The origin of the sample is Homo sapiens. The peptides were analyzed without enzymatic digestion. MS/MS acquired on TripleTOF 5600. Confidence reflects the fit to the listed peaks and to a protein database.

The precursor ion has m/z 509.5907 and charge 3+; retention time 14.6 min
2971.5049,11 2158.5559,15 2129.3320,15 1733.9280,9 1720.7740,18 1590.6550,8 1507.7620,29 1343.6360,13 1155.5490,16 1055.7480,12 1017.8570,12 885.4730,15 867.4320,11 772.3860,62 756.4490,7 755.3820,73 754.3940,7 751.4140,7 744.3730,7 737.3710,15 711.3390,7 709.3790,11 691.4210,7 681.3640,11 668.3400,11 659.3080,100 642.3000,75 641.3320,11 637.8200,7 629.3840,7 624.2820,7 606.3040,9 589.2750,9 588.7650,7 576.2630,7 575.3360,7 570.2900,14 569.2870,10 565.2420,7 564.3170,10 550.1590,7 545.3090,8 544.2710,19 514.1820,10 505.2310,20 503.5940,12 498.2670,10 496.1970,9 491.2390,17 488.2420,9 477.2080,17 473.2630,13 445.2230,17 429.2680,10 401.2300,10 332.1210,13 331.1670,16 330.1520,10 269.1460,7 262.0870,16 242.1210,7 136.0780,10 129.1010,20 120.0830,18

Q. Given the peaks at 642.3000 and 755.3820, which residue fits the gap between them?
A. The gap amounts to 113.0820; the matching residue is leucine or isoleucine (L/I) at residue mass 113.0841.

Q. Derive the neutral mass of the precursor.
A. It comes to 1525.750 Da, via (m/z − 1.00728) × 3.

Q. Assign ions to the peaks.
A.
y4	514.18
y5	642.30
y6	755.38
b5	544.27
b6	659.31
b6 2+	330.15
b7	772.39
b8	885.47
b10 2+	564.32
b11 2+	637.82
b12 2+	681.36
y4-H2O	496.20
y5-H2O	624.28
y6-H2O	737.37
b2-H2O 2+	120.08
b7-H2O	754.39
b8-H2O	867.43
b9-H2O 2+	498.27
b12-H2O	1343.64
precursor-H2O 3+	503.59
NM(ox) internal	262.09
KNM(ox)S internal	477.21

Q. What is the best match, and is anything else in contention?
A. KQATDDIIKNM(ox)SF
Reliability: 99%
Other possibilities: nothing close

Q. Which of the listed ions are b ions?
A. b5, b6, b7, b8, b10, b11 and b12.

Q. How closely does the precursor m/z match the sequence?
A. That is an error of +3.7 ppm, since the calculated m/z is 509.5888.

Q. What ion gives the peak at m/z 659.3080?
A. The peak at m/z 659.3080 is b6: the first 6 residues (KQATDD), charge 1+.

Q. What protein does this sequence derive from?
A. Intraflagellar transport protein 74 homolog (IFT74, Q96LB3), residues 212 to 224.